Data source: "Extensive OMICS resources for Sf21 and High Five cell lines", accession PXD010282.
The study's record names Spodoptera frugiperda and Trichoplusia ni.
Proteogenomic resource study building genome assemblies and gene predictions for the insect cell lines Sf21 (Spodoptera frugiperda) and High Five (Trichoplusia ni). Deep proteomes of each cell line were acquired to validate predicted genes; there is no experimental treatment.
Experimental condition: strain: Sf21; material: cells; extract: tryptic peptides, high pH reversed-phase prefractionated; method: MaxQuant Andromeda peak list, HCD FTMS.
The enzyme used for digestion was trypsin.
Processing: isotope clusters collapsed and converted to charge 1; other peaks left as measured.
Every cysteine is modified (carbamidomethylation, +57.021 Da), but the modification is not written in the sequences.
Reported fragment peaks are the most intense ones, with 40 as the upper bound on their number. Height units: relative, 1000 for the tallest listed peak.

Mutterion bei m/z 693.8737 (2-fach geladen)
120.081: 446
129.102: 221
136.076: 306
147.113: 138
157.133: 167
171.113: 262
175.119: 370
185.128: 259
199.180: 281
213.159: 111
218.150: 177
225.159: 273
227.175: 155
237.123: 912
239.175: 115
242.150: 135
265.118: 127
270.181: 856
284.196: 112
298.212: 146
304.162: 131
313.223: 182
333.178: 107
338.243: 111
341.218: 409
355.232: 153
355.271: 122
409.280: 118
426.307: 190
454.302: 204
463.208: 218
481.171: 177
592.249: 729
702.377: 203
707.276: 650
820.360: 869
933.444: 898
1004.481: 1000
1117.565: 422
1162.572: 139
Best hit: LGVLALLDEQCR, probability 99%
Elemental formula: C59H103N17O19S | Calculated monoisotopic mass: 1385.7337 Da | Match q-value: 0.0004 | Precursor neutral mass: 1385.733 Da | Order not shown by the fragments: L1-G2, Q10-C11
Peak assignments: y1 = 175.12, y3 = 463.21, y4 = 592.25, y5 = 707.28, y6 = 820.36, y7 = 933.44, y8 = 1004.48, y9 = 1117.57, b2 = 171.11, b3 = 270.18, b5 = 454.30, a5 = 426.31, int(LA-CO) = 157.13, int(LA) = 185.13, int(LL-CO) = 199.18, int(VL) = 213.16, int(LL) = 227.18, int(VLA) = 284.20, int(LAL) = 298.21, int(GVLA) = 341.22